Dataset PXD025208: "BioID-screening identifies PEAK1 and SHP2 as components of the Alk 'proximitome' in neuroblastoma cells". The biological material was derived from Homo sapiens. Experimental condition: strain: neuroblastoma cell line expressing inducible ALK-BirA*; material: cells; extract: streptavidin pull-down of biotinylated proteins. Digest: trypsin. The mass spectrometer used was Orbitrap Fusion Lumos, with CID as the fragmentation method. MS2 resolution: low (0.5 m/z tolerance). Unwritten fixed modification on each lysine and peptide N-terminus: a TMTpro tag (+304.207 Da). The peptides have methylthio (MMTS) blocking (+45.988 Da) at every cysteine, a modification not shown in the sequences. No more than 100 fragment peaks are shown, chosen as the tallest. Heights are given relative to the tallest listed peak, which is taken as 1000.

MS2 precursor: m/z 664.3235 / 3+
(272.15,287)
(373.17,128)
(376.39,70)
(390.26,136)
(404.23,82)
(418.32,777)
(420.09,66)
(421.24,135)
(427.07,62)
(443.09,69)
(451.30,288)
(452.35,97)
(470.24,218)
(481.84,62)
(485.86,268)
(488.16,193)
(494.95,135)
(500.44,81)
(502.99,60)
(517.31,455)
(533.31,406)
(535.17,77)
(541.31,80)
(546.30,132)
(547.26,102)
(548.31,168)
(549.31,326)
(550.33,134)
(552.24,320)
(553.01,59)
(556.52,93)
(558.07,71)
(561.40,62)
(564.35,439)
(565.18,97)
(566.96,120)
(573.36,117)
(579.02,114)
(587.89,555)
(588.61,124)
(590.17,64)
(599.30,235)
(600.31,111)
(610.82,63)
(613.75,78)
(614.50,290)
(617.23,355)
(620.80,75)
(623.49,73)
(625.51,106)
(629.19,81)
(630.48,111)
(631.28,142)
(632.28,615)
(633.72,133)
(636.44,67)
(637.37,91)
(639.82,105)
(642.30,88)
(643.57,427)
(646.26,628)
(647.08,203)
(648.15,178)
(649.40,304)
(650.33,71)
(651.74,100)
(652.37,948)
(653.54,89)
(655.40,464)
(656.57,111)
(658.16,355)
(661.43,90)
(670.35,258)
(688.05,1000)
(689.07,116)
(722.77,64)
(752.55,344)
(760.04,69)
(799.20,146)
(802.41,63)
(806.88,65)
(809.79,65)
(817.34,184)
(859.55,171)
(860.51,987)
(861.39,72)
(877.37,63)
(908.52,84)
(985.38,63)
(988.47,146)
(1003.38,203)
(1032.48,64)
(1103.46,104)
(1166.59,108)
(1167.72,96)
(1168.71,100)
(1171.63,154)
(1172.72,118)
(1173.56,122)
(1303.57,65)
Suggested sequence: IQDPTEDAEAEDTPR
Match confidence: 99%
Theoretical neutral mass: 1989.9452 Da; Bond coverage: 12 of 14; Source protein: Histone-lysine N-methyltransferase NSD2 (NSD2, O96028); Species: Homo sapiens; Precursor neutral mass: 1989.949 Da
Fragment matches:
ion	m/z
y2	272.15
y3	373.17
y4	488.16
y5	617.23
y7	817.34
y9	1003.38
y10^2	566.96
b1	418.32
b2	546.30
b3	661.43
b5	859.55
b6	988.47
b7	1103.46
b7^2	552.24
b8^2	587.89
b9	1303.57
b9^2	652.37
b11^2	752.55
b12^2	809.79
b13^2	860.51
y4-18	470.24
y5-18	599.30
y6-18	670.35
y9-18	985.38
b9-18^2	643.57
a1	390.26
b10^2 or y6	688.05
y5-18 13C	600.31